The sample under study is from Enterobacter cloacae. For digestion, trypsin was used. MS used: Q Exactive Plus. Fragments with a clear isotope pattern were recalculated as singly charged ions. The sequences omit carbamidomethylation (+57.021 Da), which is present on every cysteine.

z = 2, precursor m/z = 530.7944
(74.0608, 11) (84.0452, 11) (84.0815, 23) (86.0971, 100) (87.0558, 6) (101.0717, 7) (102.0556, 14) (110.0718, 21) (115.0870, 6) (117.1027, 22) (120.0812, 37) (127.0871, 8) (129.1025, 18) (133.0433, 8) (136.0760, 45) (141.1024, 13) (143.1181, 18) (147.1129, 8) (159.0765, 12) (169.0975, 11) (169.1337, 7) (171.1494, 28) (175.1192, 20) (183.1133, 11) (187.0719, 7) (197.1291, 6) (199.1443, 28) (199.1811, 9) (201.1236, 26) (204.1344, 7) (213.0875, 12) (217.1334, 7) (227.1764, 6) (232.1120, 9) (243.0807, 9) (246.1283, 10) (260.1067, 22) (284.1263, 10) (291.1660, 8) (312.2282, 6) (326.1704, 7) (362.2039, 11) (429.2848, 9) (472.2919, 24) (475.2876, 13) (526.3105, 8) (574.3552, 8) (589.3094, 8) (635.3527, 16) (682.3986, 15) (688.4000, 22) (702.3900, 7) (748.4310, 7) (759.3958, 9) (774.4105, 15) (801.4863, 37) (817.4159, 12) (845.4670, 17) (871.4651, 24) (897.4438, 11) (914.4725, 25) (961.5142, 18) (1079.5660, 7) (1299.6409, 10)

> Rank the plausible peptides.
1. VCLNVLAGSK	confident

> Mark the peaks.
147.1129 y1+ | 291.1660 y3+ | 362.2039 y4+ | 475.2876 y5+ | 574.3552 y6+ | 688.4000 y7+ | 801.4863 y8+ | 961.5142 y9+ | 260.1067 b2+ | 914.4725 b9+ | 129.1025 y1-H2O+ | 897.4438 b9-NH3+ | 232.1120 a2+ | 84.0815 imm(K-NH3) | 86.0971 imm(L/I) | 87.0558 imm(N) | 133.0433 imm(C(cam))

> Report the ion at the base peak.
The m/z 86.0971 peak is imm(L/I), meaning the immonium ion of leucine or isoleucine.

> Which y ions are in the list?
y1, y3, y4, y5, y6, y7, y8 and y9.

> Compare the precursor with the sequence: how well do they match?
Calculated m/z 530.7946 implies an error of -0.4 ppm.

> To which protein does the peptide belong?
2-dehydro-3-deoxyphosphooctonate aldolase (WP5S18C02_05240, A0A6S5JPX2), residues 12 to 21 (shared; other genes: 12).